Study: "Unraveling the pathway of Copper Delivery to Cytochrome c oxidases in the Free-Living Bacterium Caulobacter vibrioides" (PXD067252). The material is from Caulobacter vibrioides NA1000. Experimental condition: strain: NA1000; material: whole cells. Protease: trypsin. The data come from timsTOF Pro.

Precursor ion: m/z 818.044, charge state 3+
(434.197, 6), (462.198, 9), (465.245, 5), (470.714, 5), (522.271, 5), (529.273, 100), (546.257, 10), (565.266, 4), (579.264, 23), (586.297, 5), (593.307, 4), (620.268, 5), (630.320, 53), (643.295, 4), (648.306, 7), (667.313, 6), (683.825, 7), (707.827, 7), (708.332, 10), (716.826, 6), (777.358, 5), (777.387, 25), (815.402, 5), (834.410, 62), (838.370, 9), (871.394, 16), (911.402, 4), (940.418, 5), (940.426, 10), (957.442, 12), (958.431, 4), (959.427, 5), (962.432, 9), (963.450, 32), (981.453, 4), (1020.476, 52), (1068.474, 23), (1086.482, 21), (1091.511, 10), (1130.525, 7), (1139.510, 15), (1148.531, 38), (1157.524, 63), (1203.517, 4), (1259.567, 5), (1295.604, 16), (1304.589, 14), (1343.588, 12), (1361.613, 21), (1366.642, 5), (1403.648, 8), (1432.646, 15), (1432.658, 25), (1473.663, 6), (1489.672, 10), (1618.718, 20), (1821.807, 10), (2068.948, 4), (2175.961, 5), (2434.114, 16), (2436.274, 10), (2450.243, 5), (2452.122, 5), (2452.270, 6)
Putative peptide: DLHVGADYSQAFGAGEGFTPEQR, confident, 99%
Elemental formula: C107H154N30O37 | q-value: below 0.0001 | Precursor neutral mass: 2451.110 Da | Stretches of unproven order: D1-V4, P20-Q22
Peak identities:
(434.197, 6) (?), (462.198, 9) (?), (465.245, 5) (b4), (470.714, 5) (b9-H2O++), (522.271, 5) (b5), (529.273, 100) (y4), (546.257, 10) (y10++), (565.266, 4) (?), (579.264, 23) (b11++), (586.297, 5) (?), (593.307, 4) (b6), (620.268, 5) (?), (630.320, 53) (y5), (643.295, 4) (?), (648.306, 7) (y12++), (667.313, 6) (?), (683.825, 7) (y13++), (707.827, 7) (b14-H2O++), (708.332, 10) (b7), (716.826, 6) (b14++), (777.358, 5) (?), (777.387, 25) (y6), (815.402, 5) (?), (834.410, 62) (y7), (838.370, 9) (b17++), (871.394, 16) (b8), (911.402, 4) (?), (940.418, 5) (b9-H2O), (940.426, 10) (?), (957.442, 12) (?), (958.431, 4) (b9), (959.427, 5) (b9 isotope), (962.432, 9) (b19++), (963.450, 32) (y8), (981.453, 4) (?), (1020.476, 52) (y9), (1068.474, 23) (b10-H2O), (1086.482, 21) (b10), (1091.511, 10) (y10), (1130.525, 7) (y11-H2O), (1139.510, 15) (b22++), (1148.531, 38) (y11), (1157.524, 63) (b11), (1203.517, 4) (?), (1259.567, 5) (?), (1295.604, 16) (y12), (1304.589, 14) (b12), (1343.588, 12) (b13-H2O), (1361.613, 21) (b13), (1366.642, 5) (y13), (1403.648, 8) (?), (1432.646, 15) (b14), (1432.658, 25) (?), (1473.663, 6) (?), (1489.672, 10) (b15), (1618.718, 20) (b16), (1821.807, 10) (?), (2068.948, 4) (y20-H2O), (2175.961, 5) (?), (2434.114, 16) (?), (2436.274, 10) (?), (2450.243, 5) (?), (2452.122, 5) (parent), (2452.270, 6) (?)